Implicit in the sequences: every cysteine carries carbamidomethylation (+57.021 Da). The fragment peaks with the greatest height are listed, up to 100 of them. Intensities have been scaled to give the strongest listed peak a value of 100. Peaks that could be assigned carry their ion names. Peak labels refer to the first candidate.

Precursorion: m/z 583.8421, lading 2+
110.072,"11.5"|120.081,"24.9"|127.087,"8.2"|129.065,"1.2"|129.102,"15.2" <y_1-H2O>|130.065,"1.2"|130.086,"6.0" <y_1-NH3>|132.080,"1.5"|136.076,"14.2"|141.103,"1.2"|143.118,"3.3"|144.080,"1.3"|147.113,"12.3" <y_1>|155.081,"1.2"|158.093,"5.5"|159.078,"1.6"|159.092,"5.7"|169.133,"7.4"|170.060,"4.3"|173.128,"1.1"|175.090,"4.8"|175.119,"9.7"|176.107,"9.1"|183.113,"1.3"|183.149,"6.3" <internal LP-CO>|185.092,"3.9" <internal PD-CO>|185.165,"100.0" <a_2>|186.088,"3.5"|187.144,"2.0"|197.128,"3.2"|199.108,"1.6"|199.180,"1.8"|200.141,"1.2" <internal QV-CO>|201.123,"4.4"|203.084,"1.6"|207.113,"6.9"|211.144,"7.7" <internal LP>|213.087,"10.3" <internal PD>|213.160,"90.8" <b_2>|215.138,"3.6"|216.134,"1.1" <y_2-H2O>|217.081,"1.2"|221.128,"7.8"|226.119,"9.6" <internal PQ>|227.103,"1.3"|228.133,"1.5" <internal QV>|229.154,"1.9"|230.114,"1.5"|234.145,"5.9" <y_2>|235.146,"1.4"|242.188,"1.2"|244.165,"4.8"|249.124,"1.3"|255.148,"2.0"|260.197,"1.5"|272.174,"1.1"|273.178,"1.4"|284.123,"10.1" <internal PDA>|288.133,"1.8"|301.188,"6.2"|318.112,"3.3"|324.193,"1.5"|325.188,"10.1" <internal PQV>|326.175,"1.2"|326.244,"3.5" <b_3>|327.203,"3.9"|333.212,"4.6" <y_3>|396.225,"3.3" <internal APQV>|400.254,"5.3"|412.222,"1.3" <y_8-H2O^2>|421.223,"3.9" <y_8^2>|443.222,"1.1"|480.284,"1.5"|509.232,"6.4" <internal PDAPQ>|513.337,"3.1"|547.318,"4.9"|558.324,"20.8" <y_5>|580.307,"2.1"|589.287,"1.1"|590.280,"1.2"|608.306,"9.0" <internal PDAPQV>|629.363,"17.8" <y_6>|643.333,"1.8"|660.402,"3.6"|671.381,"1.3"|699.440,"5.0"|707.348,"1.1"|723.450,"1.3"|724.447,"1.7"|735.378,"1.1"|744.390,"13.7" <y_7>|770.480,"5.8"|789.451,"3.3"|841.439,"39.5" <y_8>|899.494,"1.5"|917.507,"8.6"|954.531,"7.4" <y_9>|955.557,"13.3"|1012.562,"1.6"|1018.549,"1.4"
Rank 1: LVLPDAPQVSK
Reliability: 0.99
Monoisotopic mass: 1165.6707 Da
Bonds covered: 8 of 10
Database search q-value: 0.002
Measured neutral mass: 1165.670 Da
Order not fixed by the main ion series: L1-V2, P7-Q8

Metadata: The peptides come from proteins digested with trypsin. Instrument for these spectra: Q Exactive.